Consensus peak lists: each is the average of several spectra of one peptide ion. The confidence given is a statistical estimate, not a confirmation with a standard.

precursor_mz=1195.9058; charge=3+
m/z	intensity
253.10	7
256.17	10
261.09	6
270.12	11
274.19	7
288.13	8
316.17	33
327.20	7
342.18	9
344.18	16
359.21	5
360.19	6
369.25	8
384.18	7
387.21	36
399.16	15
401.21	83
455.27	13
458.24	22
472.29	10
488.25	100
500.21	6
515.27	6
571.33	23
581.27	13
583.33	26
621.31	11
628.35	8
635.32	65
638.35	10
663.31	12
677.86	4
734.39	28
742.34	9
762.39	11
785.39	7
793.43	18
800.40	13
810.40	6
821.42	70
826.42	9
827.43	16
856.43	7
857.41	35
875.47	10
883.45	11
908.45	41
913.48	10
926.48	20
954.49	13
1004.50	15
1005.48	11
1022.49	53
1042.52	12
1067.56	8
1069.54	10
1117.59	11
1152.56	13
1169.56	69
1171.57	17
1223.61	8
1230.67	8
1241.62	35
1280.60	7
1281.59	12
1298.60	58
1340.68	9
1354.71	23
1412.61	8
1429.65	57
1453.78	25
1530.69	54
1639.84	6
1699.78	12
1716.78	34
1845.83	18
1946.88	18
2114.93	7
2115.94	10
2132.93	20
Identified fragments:
401.21,y3 +PER
488.25,y4 +S
635.32,y5 +F
734.39,y6 +V
821.42,y7 +S
908.45,y8 +S
1022.49,y9 +N
1169.56,y10 +F
1298.60,y11 +E
1429.65,y12 +M
1530.69,y13 +T
1716.78,y14 +W
1845.83,y15 +E
1946.88,y16 +T
2132.93,y17 +W
316.17,b3 +AML
387.21,b4 +A
571.33,b6 +LA
628.35,b7 +G
800.40,b9 +GD
913.48,b10 +L
1042.52,b11 +E
1241.62,b13 +QA
1354.71,b14 +L
1453.78,b15 +V
1639.84,b16 +W
384.18,y3-NH3
1280.60,y11-H2O
1412.61,y12-NH3
2114.93,y17-H2O
1223.61,b13-H2O
359.21,a4
256.17,internal-ALA
261.09,internal-ME
270.12,internal-WT-H2O
288.13,internal-WT
369.25,internal-LALA
2115.94,y17-H2O isotope
Best hit: AMLALAGGDLEQALVWTEWTMEFNSSVFSPER (prob. 99%)
Protein: Ribosomal protein S12 methylthiotransferase accessory factor YcaO (ycaO, P75838)
Protein's organism: Escherichia coli
Order taken from the database: A1-L3, L5-A6, G8-D9, Q12-A13, P30-R32

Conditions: The sample was taken from Escherichia coli. The data were collected using HCD fragmentation.